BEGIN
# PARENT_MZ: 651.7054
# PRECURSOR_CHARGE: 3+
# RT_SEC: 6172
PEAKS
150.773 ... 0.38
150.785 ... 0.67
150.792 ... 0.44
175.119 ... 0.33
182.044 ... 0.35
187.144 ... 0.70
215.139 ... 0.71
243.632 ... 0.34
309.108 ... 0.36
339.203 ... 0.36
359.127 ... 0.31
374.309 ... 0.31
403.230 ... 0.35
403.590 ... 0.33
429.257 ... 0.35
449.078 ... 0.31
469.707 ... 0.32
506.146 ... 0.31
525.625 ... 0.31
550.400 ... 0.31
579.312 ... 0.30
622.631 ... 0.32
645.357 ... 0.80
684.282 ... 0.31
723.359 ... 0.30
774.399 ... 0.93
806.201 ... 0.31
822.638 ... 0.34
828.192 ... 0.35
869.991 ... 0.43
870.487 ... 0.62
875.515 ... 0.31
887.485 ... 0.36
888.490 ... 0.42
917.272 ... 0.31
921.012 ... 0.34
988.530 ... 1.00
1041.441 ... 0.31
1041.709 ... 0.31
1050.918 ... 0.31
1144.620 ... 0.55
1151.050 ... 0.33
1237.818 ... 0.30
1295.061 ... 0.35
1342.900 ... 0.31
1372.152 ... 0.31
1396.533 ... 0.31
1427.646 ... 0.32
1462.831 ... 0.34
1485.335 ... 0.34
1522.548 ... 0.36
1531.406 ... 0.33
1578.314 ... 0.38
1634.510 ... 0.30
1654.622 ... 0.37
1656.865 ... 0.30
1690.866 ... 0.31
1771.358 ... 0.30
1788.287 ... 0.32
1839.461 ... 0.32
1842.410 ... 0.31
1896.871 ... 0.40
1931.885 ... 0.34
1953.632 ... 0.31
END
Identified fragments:
175.119: y1
403.230: y3
645.357: y5
774.399: y6
887.485: y7
988.530: y8
1144.620: y10
869.991: y16²⁺
215.139: b2
187.144: a2
339.203: int PIQ
870.487: y16²⁺ 13C
ID: LTAGKPIQGVTLEELIDR
Confidence: 0.90
Molecular formula: C86H149N23O28; Explained intensity: 29%; Backbone bonds with an ion: 8 of 17; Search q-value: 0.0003; From protein: Uncharacterized protein (CHLRE_01g047800v5, A8HN52); Position in protein: 162-179; Organism: Chlamydomonas reinhardtii; Observed mass: 1952.094 Da

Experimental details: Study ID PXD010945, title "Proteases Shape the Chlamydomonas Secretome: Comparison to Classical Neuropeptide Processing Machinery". Taxon: Chlamydomonas reinhardtii. Recorded for this sample: material: soluble secretome of mating gametes; extract: SDS-PAGE gel slice, tryptic digest. Enzyme used for proteolysis: trypsin. MS instrument: Orbitrap Fusion.